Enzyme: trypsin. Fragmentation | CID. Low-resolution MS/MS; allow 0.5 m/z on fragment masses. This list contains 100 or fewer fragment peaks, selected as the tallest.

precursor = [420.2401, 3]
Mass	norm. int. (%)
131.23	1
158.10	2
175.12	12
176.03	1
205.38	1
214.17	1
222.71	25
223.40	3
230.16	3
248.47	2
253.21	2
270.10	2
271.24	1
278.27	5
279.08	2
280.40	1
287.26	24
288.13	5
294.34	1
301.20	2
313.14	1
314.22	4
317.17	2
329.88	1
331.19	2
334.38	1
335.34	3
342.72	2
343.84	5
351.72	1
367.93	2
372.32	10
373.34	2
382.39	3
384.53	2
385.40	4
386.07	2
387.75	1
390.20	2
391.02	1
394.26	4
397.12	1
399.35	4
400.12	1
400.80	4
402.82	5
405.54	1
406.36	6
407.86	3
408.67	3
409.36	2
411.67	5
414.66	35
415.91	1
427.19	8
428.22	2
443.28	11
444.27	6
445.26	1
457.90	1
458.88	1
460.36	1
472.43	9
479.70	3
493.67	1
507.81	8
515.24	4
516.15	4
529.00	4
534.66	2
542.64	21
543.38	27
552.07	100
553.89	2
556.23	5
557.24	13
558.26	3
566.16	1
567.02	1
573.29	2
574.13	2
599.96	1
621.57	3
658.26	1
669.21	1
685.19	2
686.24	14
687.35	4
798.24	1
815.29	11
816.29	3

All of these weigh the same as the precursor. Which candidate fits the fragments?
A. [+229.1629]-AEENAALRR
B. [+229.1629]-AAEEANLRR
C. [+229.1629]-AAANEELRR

C fits best. Tally of matched b and y ions: 9 for A, 10 for B and 16 for C.

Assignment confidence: 0.99
Labelled peaks: 175.12 y1; 222.71 y3 2+; 287.26 y4 2+; 331.19 y2; 372.32 b2; 373.34 b2 isotope; 427.19 y3-NH3; 428.22 y3-NH3 isotope; 443.28 b3; 479.70 y8 2+; 542.64 b8 2+; 557.24 b4; 558.26 b4 isotope; 686.24 b5; 687.35 b5 isotope; 815.29 b6